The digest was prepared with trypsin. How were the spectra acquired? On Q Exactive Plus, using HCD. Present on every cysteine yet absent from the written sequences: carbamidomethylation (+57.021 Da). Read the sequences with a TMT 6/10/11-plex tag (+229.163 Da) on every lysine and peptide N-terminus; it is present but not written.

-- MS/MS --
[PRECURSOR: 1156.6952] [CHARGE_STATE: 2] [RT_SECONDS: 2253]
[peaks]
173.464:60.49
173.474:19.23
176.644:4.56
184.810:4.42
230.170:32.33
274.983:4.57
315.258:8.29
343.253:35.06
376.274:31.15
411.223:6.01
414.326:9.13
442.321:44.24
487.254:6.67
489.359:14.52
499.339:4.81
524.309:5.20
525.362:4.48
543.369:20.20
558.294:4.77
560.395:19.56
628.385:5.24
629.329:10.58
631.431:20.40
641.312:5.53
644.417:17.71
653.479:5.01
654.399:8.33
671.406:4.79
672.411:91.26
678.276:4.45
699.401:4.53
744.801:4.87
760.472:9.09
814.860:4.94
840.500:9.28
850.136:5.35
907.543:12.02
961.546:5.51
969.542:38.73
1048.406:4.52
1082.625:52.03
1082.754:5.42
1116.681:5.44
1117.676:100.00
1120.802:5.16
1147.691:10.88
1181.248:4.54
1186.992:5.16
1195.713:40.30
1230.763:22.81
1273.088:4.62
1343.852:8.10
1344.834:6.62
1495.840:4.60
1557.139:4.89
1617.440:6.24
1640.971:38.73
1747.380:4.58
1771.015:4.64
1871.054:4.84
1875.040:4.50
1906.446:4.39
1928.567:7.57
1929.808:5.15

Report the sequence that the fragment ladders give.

The precursor's neutral mass is 2311.376 Da, given m/z 1156.6952 and charge 2+.

Reading from the C-terminal end, the y series starts at water plus a proton (19.018):
y1 376.274: +357.256 = K(+229.16)
y2 489.359: +113.085 = L/I
y3 560.395: +71.036 = A
y4 631.431: +71.036 = A
y5 760.472: +129.041 = E
y6 907.543: +147.071 = F
y8 1117.676: +210.133 = a gap that could be L/I + P
y9 1230.763: +113.087 = L/I
y10 1343.852: +113.089 = L/I
y? 1640.971: +297.119 = a gap of unknown composition
y? 1871.054: +230.083 = a gap that could be E + T
How far from the last y ion to MH+? 441.33 = a gap that could be L/I + V, after taking off the terminal +229.16

b ladder, read from the N-terminal end, beginning with a proton (1.007):
b1 343.253: +342.246 = L/I with the terminal +229.16
b2 442.321: +99.068 = V
b3 543.369: +101.048 = T
b4 672.411: +129.042 = E
b6 840.500: +168.089 = a gap that could be A + P
b7 969.542: +129.042 = E
b8 1082.625: +113.083 = L/I
b9 1195.713: +113.088 = L/I

Together the steps give LVTE{168.089}ELL{210.133}FEAALK, with each open stretch written as its mass. L stands for leucine or isoleucine, which have the same mass.

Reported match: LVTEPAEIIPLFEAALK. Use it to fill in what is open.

PA weighs 168.090, for the gap of 168.089.
PL weighs 210.137, for the gap of 210.133.
Its calculated mass is 2311.381 Da, and the precursor gives 2311.376.

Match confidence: 99%
Identified fragments:
ion	m/z
y1	376.274
y2	489.359
y3	560.395
y4	631.431
y5	760.472
y6	907.543
y8	1117.676
y9	1230.763
y10	1343.852
y13	1640.971
y15	1871.054
b1	343.253
b2	442.321
b3	543.369
b4	672.411
b6	840.500
b7	969.542
b8	1082.625
b9	1195.713
b3-H2O	525.362
b4-H2O	654.399
a1	315.258
a2	414.326
a4	644.417
precursor-H2O++	1147.691
int(PAEI)	411.223
int(PLFE)	487.254
int(PAEII)	524.309
int(PLFEA)	558.294
int(PLFEAA)	629.329
intact tag	230.170